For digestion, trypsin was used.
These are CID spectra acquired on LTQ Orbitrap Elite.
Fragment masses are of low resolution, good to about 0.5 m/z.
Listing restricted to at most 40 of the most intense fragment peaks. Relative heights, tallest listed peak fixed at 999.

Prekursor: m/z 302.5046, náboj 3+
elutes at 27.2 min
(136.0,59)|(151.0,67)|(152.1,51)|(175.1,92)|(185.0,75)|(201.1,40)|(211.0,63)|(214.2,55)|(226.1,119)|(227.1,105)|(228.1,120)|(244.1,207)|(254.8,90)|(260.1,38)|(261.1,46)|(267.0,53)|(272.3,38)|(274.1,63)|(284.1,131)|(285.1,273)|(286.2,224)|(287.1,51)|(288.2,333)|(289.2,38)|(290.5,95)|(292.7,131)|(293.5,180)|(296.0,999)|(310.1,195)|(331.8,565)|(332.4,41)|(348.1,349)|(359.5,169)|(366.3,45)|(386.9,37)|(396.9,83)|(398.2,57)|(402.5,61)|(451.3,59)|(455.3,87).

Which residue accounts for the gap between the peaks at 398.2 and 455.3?
The spacing of 57.1 matches glycine (G), whose residue mass is 57.0.

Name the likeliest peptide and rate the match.
1. SRPGGYLR [confident]

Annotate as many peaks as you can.
136.0  immonium Y
175.1  y1
226.1  b2-18 or y3^2
228.1  b5^2
244.1  b2
254.8  y4^2
288.2  y2
310.1  b6^2
331.8  y6^2
366.3  b7^2
398.2  b4
451.3  y3
455.3  b5